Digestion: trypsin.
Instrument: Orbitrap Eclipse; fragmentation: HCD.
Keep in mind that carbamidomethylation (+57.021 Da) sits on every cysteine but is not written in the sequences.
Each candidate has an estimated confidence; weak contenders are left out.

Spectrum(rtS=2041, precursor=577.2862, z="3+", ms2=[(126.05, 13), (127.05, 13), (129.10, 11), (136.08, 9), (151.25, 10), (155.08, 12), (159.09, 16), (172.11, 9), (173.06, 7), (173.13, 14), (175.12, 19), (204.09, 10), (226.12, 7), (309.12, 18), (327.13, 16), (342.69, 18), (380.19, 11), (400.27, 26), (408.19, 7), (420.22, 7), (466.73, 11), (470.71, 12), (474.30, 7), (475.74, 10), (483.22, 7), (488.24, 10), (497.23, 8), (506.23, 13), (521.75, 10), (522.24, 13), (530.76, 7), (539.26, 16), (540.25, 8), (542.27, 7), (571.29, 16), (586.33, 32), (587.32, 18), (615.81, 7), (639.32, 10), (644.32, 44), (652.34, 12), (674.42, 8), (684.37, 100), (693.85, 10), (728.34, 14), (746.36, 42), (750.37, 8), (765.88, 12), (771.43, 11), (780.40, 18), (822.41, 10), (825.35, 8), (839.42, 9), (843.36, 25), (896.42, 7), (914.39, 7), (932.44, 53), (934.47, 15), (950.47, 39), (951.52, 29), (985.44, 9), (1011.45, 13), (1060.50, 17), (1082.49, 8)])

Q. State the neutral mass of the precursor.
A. Result 1728.837 Da; calc: (m/z − 1.00728) × 3.

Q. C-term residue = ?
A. R (arginine).

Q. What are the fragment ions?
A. y1 +R at 175.12, y3 +PK at 400.27, y5 +GE at 586.33, y6 +C at 746.36, y7 +W at 932.44, y7++ at 466.73, y8 +Q at 1060.50, y8++ at 530.76, y10++ +GL at 615.81, y11++ +G at 644.32, y12++ +V at 693.85, y14++ +GS at 765.88, y8-H2O++ at 521.75, y8-NH3++ at 522.24, b4-NH3 at 327.13, b6-NH3 at 483.22, b7-H2O at 539.26, b8-H2O at 652.34, b9-H2O at 780.40, a2 at 172.11, precursor-H2O+++ at 571.29, imm. W at 159.09

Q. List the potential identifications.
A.
  QAGSVGGLQWCGEPKR (confidence 99%)

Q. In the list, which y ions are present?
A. y1, y3, y5, y6, y7, y8, y10, y11, y12 and y14.